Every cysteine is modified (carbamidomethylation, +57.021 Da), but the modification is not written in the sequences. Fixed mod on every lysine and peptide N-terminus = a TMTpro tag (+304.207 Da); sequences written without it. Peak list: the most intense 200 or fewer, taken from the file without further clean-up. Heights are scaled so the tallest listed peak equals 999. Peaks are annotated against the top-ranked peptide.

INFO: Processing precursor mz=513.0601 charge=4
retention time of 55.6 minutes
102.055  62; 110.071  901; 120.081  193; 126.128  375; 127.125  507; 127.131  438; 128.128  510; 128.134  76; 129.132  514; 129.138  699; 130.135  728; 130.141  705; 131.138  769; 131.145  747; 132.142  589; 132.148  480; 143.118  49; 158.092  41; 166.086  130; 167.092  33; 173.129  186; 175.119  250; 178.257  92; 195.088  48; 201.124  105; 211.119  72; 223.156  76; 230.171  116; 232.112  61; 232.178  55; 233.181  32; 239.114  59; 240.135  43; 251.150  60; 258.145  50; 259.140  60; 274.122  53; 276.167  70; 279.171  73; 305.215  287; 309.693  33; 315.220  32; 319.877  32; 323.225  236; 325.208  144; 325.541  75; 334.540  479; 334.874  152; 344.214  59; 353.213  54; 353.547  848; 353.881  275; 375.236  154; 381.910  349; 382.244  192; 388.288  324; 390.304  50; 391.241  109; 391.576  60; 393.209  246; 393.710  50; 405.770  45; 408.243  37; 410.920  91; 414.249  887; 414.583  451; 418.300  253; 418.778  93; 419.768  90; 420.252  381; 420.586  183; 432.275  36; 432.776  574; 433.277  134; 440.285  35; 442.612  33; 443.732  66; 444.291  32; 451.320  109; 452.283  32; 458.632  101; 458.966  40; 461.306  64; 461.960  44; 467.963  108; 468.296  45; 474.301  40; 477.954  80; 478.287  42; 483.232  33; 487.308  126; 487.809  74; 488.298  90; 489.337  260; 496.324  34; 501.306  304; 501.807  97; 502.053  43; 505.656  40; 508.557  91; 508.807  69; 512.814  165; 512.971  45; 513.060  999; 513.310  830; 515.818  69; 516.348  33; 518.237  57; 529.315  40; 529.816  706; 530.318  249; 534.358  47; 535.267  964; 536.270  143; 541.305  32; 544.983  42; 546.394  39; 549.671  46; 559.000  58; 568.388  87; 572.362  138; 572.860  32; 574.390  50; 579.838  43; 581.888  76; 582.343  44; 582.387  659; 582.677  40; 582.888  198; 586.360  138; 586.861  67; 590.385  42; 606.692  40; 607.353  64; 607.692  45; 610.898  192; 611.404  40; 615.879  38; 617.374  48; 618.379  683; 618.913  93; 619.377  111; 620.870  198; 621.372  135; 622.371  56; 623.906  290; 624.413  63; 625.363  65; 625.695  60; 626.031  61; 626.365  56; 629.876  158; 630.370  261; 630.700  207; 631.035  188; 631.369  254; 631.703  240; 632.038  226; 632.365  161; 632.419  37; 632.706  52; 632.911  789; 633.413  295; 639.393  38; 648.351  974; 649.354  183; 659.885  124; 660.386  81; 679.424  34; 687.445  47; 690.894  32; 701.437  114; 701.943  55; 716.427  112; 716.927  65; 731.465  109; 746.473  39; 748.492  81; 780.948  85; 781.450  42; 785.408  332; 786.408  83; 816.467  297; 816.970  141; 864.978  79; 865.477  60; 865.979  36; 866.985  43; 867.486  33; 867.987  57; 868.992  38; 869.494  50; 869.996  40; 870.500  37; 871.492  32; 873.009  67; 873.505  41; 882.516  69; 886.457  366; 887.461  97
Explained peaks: E immonium at 102.055, H immonium at 110.071, reporter at 126.128, reporter at 127.125, reporter at 127.131, reporter at 128.128, reporter at 128.134, reporter at 129.132, reporter at 129.138, reporter at 130.135, reporter at 130.141, reporter at 131.138, reporter at 131.145, reporter at 132.142, reporter at 132.148, y1-NH3 at 158.092, int VT-CO at 173.129, y1 at 175.119, int VT at 201.124, int TH-CO at 211.119, int HI-CO at 223.156, int TH at 239.114, int HI at 251.150, y2-NH3 at 259.140, int IC at 274.122, y2 at 276.167, whole tag at 305.215, y3 at 375.236, a1 at 390.304, y6^2+ at 393.209, y6^2+ iso1 at 393.710, b1 at 418.300, y7^2+ at 443.732, b7^3+ at 467.963, b7^3+ iso1 at 468.296, y9^3+ at 477.954, y9^3+ iso1 at 478.287, b2 at 489.337, b8^3+ at 505.656, parent-H2O^4+ at 508.557, parent-NH3^4+ at 508.807, parent^4+ at 513.060, parent^4+ iso1 at 513.310, int KT-H2O at 516.348, y4-NH3 at 518.237, int KT at 534.358, y4 at 535.267, y4 iso1 at 536.270, int LK at 546.394, b9^3+ at 559.000, b5^2+ at 582.387, b5^2+ iso1 at 582.888, a3 at 590.385, b3 at 618.379, b3 iso1 at 619.377, b6-H2O^2+ at 623.906, b6-H2O^2+ iso1 at 624.413, b6^2+ at 632.911, b6^2+ iso1 at 633.413, y5 at 648.351, y5 iso1 at 649.354, y8^2+ at 659.885, y8^2+ iso1 at 660.386, b7^2+ at 701.437, b7^2+ iso1 at 701.943, y9^2+ at 716.427, y9^2+ iso1 at 716.927, b4 at 731.465, int AELK at 746.473, y10^2+ at 780.948, y10^2+ iso1 at 781.450, y6 at 785.408, y6 iso1 at 786.408, y11^2+ at 816.467, y11^2+ iso1 at 816.970, y7 at 886.457, y7 iso1 at 887.461
First choice: LAELKTHICVTR (99%)
Calculated monoisotopic mass: 2048.2062 Da | Explained intensity: 58% | Bond coverage: 11 of 11 | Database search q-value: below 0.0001 | Organism: Mus musculus | Precursor neutral mass: 2048.211 Da | Residues whose order the peaks leave open: none

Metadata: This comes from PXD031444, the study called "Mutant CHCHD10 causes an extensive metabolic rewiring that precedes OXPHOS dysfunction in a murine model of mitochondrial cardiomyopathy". The analysed material came from Mus musculus. Sample details: material: heart. The enzyme used for digestion was trypsin. The fragmentation method was HCD, and the measurements were made on Orbitrap Fusion Lumos.